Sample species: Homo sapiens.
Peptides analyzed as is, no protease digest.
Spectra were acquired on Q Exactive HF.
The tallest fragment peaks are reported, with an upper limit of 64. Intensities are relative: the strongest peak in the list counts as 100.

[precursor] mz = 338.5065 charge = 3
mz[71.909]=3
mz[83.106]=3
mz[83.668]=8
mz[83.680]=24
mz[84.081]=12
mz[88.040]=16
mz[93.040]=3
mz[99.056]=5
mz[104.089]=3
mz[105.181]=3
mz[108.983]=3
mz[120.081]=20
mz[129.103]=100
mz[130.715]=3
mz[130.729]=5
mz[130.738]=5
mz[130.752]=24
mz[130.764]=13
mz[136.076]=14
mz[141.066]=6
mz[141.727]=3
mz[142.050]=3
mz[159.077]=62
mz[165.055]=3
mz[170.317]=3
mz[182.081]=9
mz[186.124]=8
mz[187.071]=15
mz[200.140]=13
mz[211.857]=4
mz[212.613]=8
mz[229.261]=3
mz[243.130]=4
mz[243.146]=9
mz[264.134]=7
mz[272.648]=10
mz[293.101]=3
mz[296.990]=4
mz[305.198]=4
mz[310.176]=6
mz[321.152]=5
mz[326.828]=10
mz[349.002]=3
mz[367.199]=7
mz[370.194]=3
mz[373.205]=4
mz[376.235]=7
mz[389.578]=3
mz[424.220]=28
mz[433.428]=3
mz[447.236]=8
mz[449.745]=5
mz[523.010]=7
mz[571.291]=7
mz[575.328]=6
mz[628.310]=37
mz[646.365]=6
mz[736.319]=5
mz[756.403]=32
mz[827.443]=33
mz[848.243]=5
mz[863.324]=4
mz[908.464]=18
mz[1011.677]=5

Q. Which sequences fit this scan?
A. DAAKGFGGKY
Conf.: 0.99

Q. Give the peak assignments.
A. 84.081 = K-NH3 immonium; 88.040 = a1; 120.081 = F immonium; 136.076 = Y immonium; 159.077 = a2; 182.081 = y1; 186.124 = internal-KG; 187.071 = b2; 200.140 = internal-AK; 212.613 = y4^2+; 243.146 = internal-GGK; 310.176 = y2; 367.199 = y3; 370.194 = y7-NH3^2+; 424.220 = y4; 449.745 = y9^2+; 571.291 = y5; 628.310 = y6; 756.403 = y7; 827.443 = y8

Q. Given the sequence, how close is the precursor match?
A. Error -0.1 ppm vs. calculated m/z 338.5065.